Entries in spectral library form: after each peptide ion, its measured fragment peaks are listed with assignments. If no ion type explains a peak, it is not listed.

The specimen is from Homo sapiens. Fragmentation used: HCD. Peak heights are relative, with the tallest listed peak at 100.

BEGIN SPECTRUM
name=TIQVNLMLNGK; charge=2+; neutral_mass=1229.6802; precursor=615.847
mz:187.144 ab:100 = a2 / mz:215.139 ab:24 = b2 / mz:789.429 ab:23 = y7 / mz:1016.554 ab:21 = y9 / mz:888.499 ab:19 = y8 / mz:129.103 ab:19 = y1-H2O / mz:562.303 ab:17 = y5 / mz:431.262 ab:17 = y4 / mz:343.197 ab:14 = b3 / mz:318.177 ab:13 = y3 /
mz:147.113 ab:13 = y1 / mz:999.530 ab:11 = y9-NH3 / mz:130.087 ab:9 = y1-NH3 / mz:200.140 ab:7 = internal QV-CO / mz:204.134 ab:7 = y2 / mz:228.134 ab:6 = internal QV / mz:772.404 ab:5 = y7-NH3 / mz:675.388 ab:5 = y6 / mz:242.150 ab:4 = internal IQ / mz:472.261 ab:4 = internal NLML /
mz:301.151 ab:3 = y3-NH3 / mz:300.168 ab:3 = y3-H2O / mz:327.202 ab:3 = internal VNL / mz:414.236 ab:2 = y4-NH3
END SPECTRUM
Est. probability: 99%

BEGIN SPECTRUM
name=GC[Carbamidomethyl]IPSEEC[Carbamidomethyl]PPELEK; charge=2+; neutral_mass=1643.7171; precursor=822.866
mz:657.797 ab:100 = y11++ / mz:218.059 ab:99 = b2 / mz:1314.590 ab:78 = y11 / mz:712.387 ab:53 = y6 / mz:1217.537 ab:16 = y10 / mz:714.338 ab:15 = y12++ / mz:129.102 ab:15 = y1-H2O / mz:872.407 ab:14 = y7 / mz:1001.457 ab:12 = y8 / mz:648.792 ab:10 = y11-H2O++ /
mz:1130.492 ab:8 = y9 / mz:615.331 ab:5 = y5 / mz:603.202 ab:5 = internal PSEEC[Carbamidomethyl] / mz:331.143 ab:5 = b3 / mz:147.113 ab:5 = y1 / mz:443.177 ab:5 = internal PSEE / mz:185.092 ab:5 = internal PS / mz:389.236 ab:4 = y3 / mz:276.157 ab:3 = y2 / mz:157.097 ab:3 = internal PS-CO /
mz:227.103 ab:3 = internal PE / mz:130.087 ab:3 = y1-NH3
END SPECTRUM
Est. probability: 99%